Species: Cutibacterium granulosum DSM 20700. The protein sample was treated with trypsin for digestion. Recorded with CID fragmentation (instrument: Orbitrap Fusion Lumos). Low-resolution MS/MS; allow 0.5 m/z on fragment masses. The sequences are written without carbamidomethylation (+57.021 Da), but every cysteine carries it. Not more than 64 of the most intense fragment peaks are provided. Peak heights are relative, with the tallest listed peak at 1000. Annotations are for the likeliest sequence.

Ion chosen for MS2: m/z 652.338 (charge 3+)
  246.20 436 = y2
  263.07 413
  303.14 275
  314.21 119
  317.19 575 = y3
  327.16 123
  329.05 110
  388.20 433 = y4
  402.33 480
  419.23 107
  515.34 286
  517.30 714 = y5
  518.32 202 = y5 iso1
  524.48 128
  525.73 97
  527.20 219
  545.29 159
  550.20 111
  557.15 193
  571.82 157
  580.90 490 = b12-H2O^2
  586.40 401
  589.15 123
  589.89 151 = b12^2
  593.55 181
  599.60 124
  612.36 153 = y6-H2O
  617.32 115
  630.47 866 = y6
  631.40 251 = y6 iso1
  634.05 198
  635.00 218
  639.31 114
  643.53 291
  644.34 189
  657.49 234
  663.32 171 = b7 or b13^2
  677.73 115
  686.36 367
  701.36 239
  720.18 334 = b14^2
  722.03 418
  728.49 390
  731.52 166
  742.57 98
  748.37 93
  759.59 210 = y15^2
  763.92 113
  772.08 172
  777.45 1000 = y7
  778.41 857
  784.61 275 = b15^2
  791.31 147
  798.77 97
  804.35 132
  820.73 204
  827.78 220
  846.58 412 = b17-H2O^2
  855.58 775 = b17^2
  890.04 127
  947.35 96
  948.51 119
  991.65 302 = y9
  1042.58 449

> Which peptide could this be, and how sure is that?
GHQDPGATSLTLFIEAAAR
P(correct): 99%